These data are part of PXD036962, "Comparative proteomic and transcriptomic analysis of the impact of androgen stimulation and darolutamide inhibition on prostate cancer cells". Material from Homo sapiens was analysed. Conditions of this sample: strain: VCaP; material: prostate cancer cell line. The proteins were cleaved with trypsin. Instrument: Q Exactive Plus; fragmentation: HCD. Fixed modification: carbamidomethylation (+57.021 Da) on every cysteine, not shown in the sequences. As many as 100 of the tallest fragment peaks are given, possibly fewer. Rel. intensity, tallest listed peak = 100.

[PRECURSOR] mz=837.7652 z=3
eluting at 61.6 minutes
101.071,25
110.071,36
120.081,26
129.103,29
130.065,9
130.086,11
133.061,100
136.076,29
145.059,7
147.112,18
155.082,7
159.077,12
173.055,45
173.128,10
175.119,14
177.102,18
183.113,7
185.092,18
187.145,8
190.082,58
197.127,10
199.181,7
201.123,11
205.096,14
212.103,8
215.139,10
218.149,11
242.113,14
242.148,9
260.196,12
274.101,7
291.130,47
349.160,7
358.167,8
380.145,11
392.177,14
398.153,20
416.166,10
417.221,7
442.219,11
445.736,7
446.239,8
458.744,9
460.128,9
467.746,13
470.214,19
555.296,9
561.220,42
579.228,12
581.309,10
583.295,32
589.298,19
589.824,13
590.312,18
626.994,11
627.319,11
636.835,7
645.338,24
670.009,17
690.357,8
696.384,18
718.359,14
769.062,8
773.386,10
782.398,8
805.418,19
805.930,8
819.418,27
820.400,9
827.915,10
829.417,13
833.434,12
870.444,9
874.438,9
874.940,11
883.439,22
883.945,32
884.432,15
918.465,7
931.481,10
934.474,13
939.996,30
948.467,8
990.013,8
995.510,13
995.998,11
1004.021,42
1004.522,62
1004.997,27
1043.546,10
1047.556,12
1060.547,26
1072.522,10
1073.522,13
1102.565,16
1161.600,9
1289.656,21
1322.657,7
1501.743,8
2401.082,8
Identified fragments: 101.071: immonium Q; 110.071: immonium H; 120.081: immonium F; 133.061: y1; 159.077: internal TG; 173.055: y2-NH3; 177.102: a2; 187.145: internal TL-CO; 190.082: y2; 197.127: internal TL-H2O; 205.096: b2; 212.103: internal PN; 215.139: internal TL; 242.148: internal QL; 274.101: y3-NH3; 291.130: y3; 349.160: internal PNH; 392.177: y4; 417.221: b7++; 442.219: a4; 458.744: b8-H2O++; 467.746: b8++; 470.214: b4; 581.309: b10++; 583.295: b5; 636.835: b11-NH3++; 645.338: b11++; 696.384: b6; 718.359: internal PNHQLQ; 819.418: b14++; 833.434: b7; 874.438: b15-H2O++; 874.940: b15-NH3++; 883.439: b15++; 883.945: b15++ 13C; 931.481: b16-NH3++; 934.474: b8; 939.996: b16++; 995.510: b17-NH3++; 1004.021: b17++; 1004.522: b17++ 13C; 1047.556: b9; 1060.547: b18++; 1102.565: b19-NH3++; 1161.600: b10; 1289.656: b11
Ranking:
1. GFQHLLHTLNQPNHQLQLTTGN	99%
PTMs: none; Elemental formula: C110H171N35O33; Precursor mass error: -1.6 ppm; Specificity: one end was not made by the enzyme